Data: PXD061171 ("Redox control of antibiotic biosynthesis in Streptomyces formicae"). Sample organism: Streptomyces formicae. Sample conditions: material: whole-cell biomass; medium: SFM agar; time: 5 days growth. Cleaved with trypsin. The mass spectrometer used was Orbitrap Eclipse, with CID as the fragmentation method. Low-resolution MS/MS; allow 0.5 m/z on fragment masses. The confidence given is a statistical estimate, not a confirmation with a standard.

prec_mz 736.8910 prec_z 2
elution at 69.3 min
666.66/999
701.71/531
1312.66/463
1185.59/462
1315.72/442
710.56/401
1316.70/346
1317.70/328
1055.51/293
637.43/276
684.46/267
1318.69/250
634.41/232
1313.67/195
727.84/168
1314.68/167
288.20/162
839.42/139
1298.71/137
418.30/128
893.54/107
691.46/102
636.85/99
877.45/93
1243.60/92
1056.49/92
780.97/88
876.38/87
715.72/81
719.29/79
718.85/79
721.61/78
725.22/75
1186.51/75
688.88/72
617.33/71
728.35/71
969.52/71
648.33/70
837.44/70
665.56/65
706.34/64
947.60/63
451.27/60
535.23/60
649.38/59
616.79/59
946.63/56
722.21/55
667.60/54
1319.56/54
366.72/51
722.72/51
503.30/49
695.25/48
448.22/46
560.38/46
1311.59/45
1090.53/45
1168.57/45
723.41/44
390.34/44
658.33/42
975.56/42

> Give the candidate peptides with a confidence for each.
(tmtpro)-LSEVC(cam)YEIR - 0.99

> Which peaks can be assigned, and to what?
m/z 288.20: y2
m/z 390.34: a1
m/z 418.30: b1
m/z 617.33: b3-NH3
m/z 634.41: b3
m/z 727.84: prec-H2O++
m/z 839.42: y6
m/z 893.54: b5
m/z 1055.51: y8
m/z 1168.57: b7-NH3
m/z 1185.59: b7
m/z 1186.51: b7 iso1
m/z 1298.71: b8